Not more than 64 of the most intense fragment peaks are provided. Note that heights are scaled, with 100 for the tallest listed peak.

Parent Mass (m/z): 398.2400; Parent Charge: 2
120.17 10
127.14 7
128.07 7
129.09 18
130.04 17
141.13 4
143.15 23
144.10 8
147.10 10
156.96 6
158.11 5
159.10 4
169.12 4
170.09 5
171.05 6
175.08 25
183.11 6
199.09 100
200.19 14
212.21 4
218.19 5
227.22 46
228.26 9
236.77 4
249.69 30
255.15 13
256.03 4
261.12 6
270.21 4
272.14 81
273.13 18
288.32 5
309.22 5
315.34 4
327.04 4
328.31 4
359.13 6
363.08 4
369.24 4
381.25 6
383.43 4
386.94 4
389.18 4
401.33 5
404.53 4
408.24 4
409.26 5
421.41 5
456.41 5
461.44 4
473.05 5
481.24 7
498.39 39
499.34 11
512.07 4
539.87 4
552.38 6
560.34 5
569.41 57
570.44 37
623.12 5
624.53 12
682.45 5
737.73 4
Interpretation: LIAPEPR (confident)
Modified residues: none
Mass error: +0.5 ppm
Matched intensity: 54%
Bond coverage: 6 of 6
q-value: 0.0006
Neutral mass: 794.465 Da
Order taken from the database: none
Labelled peaks:
175.08	y1
199.09	a2
227.22	b2
249.69	y4 2+
255.15	y2-NH3
270.21	a3
272.14	y2
401.33	y3
481.24	y4-NH3
498.39	y4
499.34	y4 isotope
569.41	y5
682.45	y6

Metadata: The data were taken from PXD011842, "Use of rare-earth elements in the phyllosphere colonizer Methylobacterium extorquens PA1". Material from Methylorubrum extorquens PA1 was analysed. Sample conditions: strain: PA1; material: bacterial cells. Digested with trypsin. For these measurements the instrument was Orbitrap Fusion and fragmentation was done by HCD. Fragments were measured at unit resolution, so match them within 0.5 m/z.